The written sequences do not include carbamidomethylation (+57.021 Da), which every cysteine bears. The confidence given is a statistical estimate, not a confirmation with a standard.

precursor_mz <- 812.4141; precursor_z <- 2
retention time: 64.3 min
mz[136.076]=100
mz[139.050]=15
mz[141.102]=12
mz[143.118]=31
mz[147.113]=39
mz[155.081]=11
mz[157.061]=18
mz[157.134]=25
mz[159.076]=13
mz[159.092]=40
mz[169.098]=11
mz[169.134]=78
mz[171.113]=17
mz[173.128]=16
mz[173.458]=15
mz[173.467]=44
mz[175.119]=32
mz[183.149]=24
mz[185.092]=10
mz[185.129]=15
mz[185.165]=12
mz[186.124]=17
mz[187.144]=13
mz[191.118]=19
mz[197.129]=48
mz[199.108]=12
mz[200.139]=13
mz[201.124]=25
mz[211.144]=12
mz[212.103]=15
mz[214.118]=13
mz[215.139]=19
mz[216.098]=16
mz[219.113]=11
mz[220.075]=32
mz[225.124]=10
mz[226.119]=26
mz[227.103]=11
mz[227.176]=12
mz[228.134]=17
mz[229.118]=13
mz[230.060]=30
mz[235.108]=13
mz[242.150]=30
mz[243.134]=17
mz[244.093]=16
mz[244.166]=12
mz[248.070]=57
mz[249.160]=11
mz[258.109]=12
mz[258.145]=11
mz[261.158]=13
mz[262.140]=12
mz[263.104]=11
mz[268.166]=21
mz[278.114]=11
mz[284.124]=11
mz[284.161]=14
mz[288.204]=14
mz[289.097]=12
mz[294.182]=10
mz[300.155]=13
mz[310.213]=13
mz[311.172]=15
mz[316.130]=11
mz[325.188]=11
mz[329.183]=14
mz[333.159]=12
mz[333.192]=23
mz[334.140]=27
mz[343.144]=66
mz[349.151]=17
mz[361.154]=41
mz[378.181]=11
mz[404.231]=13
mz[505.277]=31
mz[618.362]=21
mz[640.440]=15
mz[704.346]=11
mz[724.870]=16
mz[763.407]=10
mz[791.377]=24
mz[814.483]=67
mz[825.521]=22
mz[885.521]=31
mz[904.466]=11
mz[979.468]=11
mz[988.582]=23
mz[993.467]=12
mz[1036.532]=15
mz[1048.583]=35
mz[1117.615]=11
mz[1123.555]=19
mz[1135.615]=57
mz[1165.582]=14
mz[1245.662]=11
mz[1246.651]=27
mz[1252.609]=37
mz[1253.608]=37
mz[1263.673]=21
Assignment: CSIQSYAPVLTAWK
Estimated probability: 99%
Alternatives: nothing close
PTMs: only the fixed ones
Precursor mass error: +0.6 ppm
Intensity explained: 38%
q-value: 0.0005
Neutral mass: 1622.814 Da
Specificity: one end was not made by the enzyme
Residues whose order the peaks leave open: C1-S2, P8-V9
Marked peaks: 147.113 -> y1 +K; 333.192 -> y2 +W; 404.231 -> y3 +A; 505.277 -> y4 +T; 618.362 -> y5 +L; 814.483 -> y7 +PV; 885.521 -> y8 +A; 1048.583 -> y9 +Y; 1135.615 -> y10 +S; 1263.673 -> y11 +Q; 248.070 -> b2 +CS; 361.154 -> b3 +I; 1245.662 -> y11-H2O; 1246.651 -> y11-NH3; 230.060 -> b2-H2O; 343.144 -> b3-H2O; 220.075 -> a2; 333.159 -> a3; 268.166 -> internal-APV; 310.213 -> internal-PVL; 311.172 -> internal-SIQ-H2O; 329.183 -> internal-SIQ; 136.076 -> Imm-Y; 159.092 -> Imm-W

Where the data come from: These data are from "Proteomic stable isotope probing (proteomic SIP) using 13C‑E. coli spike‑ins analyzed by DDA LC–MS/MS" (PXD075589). Digestion protease: trypsin. These are HCD spectra acquired on Orbitrap Fusion.